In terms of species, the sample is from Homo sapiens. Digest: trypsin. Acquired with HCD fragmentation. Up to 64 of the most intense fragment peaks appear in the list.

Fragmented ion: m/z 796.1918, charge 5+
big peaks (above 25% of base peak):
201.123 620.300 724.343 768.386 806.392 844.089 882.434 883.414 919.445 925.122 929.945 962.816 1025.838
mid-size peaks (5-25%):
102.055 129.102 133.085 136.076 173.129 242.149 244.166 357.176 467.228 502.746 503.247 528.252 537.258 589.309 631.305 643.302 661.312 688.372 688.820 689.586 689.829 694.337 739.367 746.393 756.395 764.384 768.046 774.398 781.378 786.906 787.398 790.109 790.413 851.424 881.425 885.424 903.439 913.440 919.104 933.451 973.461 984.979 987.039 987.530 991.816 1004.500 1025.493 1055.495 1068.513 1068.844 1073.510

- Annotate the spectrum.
  102.055 is immonium E | 129.102 is y1-H2O | 173.129 is a2 | 201.123 is b2 | 242.149 is int(LQ) | 244.166 is y2 | 357.176 is b4-H2O | 467.228 is y8^2+ | 502.746 is y9^2+ | 503.247 is b5 | 620.300 is y18^3+ | 631.305 is y11^2+ | 643.302 is b7-H2O | 661.312 is b7 | 688.820 is y12^2+ | 724.343 is y13^2+ | 756.395 is b8-H2O | 768.046 is y22^3+ | 774.398 is b8 | 806.392 is y23^3+ | 844.089 is y24^3+ | 881.425 is y17^2+ | 882.434 is y25^3+ | 885.424 is b9-H2O | 903.439 is b9 | 925.122 is y26^3+ | 929.945 is y18^2+ | 933.451 is y8 | 962.816 is y27^3+ | 973.461 is y19^2+ | 991.816 is y28^3+ | 1004.500 is b10 | 1025.493 is y29^3+ | 1068.513 is y30^3+ | 1068.844 is y30^3+ 13C | 1073.510 is b11-H2O

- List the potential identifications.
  {"LSSSQGTIETSLQDIDSRLSPGGSLADAWAHQEGTHPK": "secure"}

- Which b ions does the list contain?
  b2, b5, b7, b8, b9 and b10.

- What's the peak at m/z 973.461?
  It is y19^2+ at m/z 973.461: the last 19 residues (SPGGSLADAWAHQEGTHPK), charge 2+.

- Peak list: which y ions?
  y2, y8, y9, y11, y12, y13, y17, y18, y19, y22, y23, y24, y25, y26, y27, y28, y29 and y30.